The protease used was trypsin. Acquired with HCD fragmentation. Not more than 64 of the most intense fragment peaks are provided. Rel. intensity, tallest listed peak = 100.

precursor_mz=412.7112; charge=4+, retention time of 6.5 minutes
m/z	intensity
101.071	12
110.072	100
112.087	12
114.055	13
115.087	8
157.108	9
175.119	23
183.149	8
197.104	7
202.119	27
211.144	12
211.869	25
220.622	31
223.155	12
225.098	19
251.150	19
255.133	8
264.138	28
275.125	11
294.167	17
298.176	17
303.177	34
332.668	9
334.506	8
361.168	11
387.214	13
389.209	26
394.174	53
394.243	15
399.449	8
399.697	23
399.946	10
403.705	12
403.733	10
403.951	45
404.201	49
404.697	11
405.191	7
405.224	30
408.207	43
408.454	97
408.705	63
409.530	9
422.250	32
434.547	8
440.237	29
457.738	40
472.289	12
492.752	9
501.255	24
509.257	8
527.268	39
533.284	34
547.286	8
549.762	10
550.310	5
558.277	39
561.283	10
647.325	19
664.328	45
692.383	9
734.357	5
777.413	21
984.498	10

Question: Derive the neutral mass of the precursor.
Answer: 1646.816 Da, found by subtracting 1.00728 from the m/z and multiplying the difference by 4.

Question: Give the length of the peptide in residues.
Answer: Peptide length = 13 residues.

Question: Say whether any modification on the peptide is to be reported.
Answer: Modifications to report: none.

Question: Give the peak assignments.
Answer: 175.119 -> y1, 303.177 -> y2, 440.237 -> y3, 220.622 -> y3^2, 527.268 -> y4, 264.138 -> y4^2, 664.328 -> y5, 332.668 -> y5^2, 777.413 -> y6, 389.209 -> y6^2, 457.738 -> y7^2, 501.255 -> y8^2, 334.506 -> y8^3, 558.277 -> y9^2, 405.224 -> b3, 533.284 -> b4, 647.325 -> b5, 734.357 -> b6, 984.498 -> b8, 492.752 -> b8^2, 561.283 -> b9^2, 157.108 -> y1-18, 509.257 -> y4-18, 255.133 -> y4-18^2, 549.762 -> y9-17^2, 387.214 -> b3-18, 408.207 -> parent-18^4, 408.454 -> parent-17^4, 197.104 -> internal SH-28, 223.155 -> internal HL-28, 225.098 -> internal SH, 251.150 -> internal HL, 101.071 -> imm. Q, 110.072 -> imm. H, 112.087 -> imm. R-17, 408.705 -> parent-17^4 isotope

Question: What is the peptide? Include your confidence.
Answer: RFTQNSHLHSHQR (secure, 99%)